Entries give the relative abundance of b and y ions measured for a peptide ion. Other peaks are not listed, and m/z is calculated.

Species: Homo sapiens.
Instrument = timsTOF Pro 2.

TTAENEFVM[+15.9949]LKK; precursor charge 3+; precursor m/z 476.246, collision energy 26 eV
455.757:792 <y7²⁺>
512.778:1000 <y8²⁺>
535.327:259 <y4>
612.818:452 <y10²⁺>
634.396:444 <y5>
781.464:400 <y6>
1024.550:74 <y8>

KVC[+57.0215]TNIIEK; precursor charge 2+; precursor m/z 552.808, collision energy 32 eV
276.155:716 <y2>
389.239:187 <y3>
502.324:299 <y4>
603.292:478 <b5>
616.366:373 <y5>
716.376:843 <b6>
717.414:351 <y6>
829.460:284 <b7>
877.445:1000 <y7>
958.503:157 <b8>
976.513:463 <y8>

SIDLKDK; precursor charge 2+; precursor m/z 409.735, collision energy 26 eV
201.123:505 <b2>
262.140:294 <y2>
316.150:333 <b3>
390.235:717 <y3>
503.319:761 <y4>
618.346:1000 <y5>
672.356:272 <b6>
731.430:167 <y6>

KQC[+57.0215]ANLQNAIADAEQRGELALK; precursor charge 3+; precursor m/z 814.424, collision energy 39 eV
257.161:301 <b2>
260.197:438 <y2>
331.234:267 <y3>
417.191:260 <b3>
422.211:404 <b7²⁺>
444.318:144 <y4>
457.775:794 <y8²⁺>
479.232:548 <b8²⁺>
488.229:1000 <b4>
514.751:411 <b9²⁺>
557.814:267 <y10²⁺>
602.271:158 <b5>
606.811:397 <b11²⁺>
615.328:158 <y11²⁺>
630.382:164 <y6>
650.846:199 <y12²⁺>
707.388:329 <y13²⁺>
715.356:164 <b6>
742.907:527 <y14²⁺>
786.483:192 <y7>
799.928:185 <y15²⁺>
828.394:68 <b15²⁺>
843.414:75 <b7>
863.958:68 <y16²⁺>
906.445:247 <b16²⁺>
914.542:322 <y8>
920.500:521 <y17²⁺>
977.521:336 <y18²⁺>
999.477:144 <b18²⁺>
1013.040:500 <y19²⁺>
1028.494:82 <b9>
1043.584:390 <y9>
1056.019:527 <b19²⁺>
1091.537:377 <b20²⁺>
1093.055:267 <y20²⁺>
1141.578:171 <b10>
1148.079:96 <b21²⁺>
1157.084:89 <y21²⁺>
1212.615:418 <b11>
1229.648:438 <y11>
1300.686:164 <y12>
1327.642:288 <b12>
1413.770:89 <y13>
1484.807:185 <y14>
1527.722:158 <b14>

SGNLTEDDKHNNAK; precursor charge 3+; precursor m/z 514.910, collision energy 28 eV
218.150:277 <y2>
259.104:333 <b3>
292.151:99 <y5²⁺>
332.193:326 <y3>
356.198:148 <y6²⁺>
372.188:144 <b4>
413.712:284 <y7²⁺>
446.236:458 <y4>
471.225:716 <y8²⁺>
473.235:197 <b5>
535.747:273 <y9²⁺>
549.247:186 <b10²⁺>
583.295:670 <y5>
586.271:1000 <y10²⁺>
602.278:45 <b6>
642.813:621 <y11²⁺>
663.289:208 <b12²⁺>
699.834:110 <y12²⁺>
711.390:250 <y6>
728.345:144 <y13²⁺>
826.417:99 <y7>
941.444:102 <y8>
1070.486:360 <y9>
1171.534:201 <y10>
1284.618:99 <y11>

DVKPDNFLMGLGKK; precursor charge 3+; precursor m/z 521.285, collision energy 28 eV
502.335:486 <y5>
610.329:958 <y11²⁺>
633.375:1000 <y6>
669.320:417 <b6>
746.459:347 <y7>
816.389:139 <b7>

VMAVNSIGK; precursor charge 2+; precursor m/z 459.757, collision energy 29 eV
302.153:783 <b3>
317.218:696 <y3>
404.250:623 <y4>
518.293:652 <y5>
617.362:159 <y6>
688.399:1000 <y7>
819.439:609 <y8>

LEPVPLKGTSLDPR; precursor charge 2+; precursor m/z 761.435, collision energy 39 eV
243.134:201 <b2>
272.172:1000 <y2>
340.187:412 <b3>
387.199:191 <y3>
439.255:330 <b4>
587.315:144 <y5>
649.392:57 <b6>
745.384:211 <y7>
777.487:273 <b7>
873.479:52 <y8>
986.563:242 <y9>
1083.616:603 <y10>
1182.684:52 <y11>
1250.699:119 <b12>
1279.737:57 <y12>

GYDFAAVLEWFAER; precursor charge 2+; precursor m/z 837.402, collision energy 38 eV
304.162:317 <y2>
336.119:1000 <b3>
375.199:301 <y3>
483.187:342 <b4>
522.267:301 <y4>
554.225:626 <b5>
625.262:715 <b6>
708.346:585 <y5>
724.330:358 <b7>
837.389:780 <y6>
837.414:585 <b8>
950.473:886 <y7>
1049.542:382 <y8>
1120.579:772 <y9>
1152.536:81 <b10>
1191.616:390 <y10>
1338.684:98 <y11>

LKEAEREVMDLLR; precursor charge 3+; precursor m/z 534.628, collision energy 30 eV
371.229:127 <b3>
401.287:277 <y3>
516.287:393 <y8²⁺>
516.314:162 <y4>
580.808:324 <y9²⁺>
601.298:289 <b10²⁺>
616.327:1000 <y10²⁺>
647.354:179 <y5>
680.848:642 <y11²⁺>
744.896:526 <y12²⁺>
746.423:173 <y6>
875.466:162 <y7>
1086.561:156 <b9>

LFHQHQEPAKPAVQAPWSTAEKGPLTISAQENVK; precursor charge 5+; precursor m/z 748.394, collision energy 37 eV
360.224:394 <y3>
489.267:169 <y4>
617.325:901 <y5>
663.336:169 <b5>
688.362:437 <y6>
806.423:338 <b14²⁺>
843.457:690 <y16²⁺>
888.479:563 <y8>
920.437:761 <b7>
980.013:1000 <y18²⁺>
1028.539:408 <y19²⁺>
1088.527:155 <b9>
1199.663:169 <y11>
1216.622:901 <b10>
1241.635:155 <b22²⁺>
1256.684:366 <y12>

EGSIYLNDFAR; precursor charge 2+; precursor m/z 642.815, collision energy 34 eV
274.103:829 <b3>
508.251:729 <y4>
622.294:143 <y5>
735.378:1000 <y6>
898.442:471 <y7>
1011.526:543 <y8>

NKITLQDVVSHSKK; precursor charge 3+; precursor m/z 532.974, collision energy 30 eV
243.145:556 <b2>
343.203:511 <y6²⁺>
356.229:855 <b3>
362.240:478 <y3>
392.737:256 <y7²⁺>
457.277:267 <b4>
514.280:467 <y9²⁺>
570.361:645 <b5>
570.822:522 <y10²⁺>
586.331:444 <y5>
621.346:1000 <y11²⁺>
677.888:233 <y12²⁺>
685.399:300 <y6>
698.420:133 <b6>
813.446:556 <b7>
899.495:711 <y8>